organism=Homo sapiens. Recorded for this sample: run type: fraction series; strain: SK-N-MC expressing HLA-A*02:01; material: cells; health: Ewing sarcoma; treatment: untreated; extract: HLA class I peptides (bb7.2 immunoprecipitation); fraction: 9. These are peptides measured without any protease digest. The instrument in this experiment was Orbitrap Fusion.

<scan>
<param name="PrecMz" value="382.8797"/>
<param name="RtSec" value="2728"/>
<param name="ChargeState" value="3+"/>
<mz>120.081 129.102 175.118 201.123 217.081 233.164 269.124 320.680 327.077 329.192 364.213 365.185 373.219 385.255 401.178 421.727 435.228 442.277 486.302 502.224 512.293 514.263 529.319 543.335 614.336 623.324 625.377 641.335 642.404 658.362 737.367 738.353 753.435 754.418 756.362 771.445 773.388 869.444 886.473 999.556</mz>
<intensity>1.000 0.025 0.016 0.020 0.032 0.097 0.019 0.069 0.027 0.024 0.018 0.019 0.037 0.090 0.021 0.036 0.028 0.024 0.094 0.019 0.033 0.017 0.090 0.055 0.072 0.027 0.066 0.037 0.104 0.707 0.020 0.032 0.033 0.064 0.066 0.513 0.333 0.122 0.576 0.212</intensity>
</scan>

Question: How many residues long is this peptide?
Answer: Its length is 9 residues.

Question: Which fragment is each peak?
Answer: immonium F (120.081); y7 (886.473); y6 (771.445); y8 (999.556); y7-NH3 (869.444); y5 (642.404); a2 (233.164); y4 (486.302); y3 (385.255); y5-NH3 (625.377); y6-NH3 (754.418); y6-H2O (753.435); y7-NH3^2 (435.228); internal DER (401.178); internal DERT (502.224); internal LDER (514.263)

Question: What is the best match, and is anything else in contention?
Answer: FLDERTPRL
Probability: 0.99

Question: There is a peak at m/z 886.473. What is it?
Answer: Identity of m/z 886.473: y7 - the last 7 residues (DERTPRL), charge 1+.

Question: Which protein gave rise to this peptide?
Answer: Ganglioside-induced differentiation-associated protein 1 (GDAP1, Q8TB36), residues 101 to 109.

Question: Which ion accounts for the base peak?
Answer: It is immonium F at m/z 120.081: the immonium ion of phenylalanine.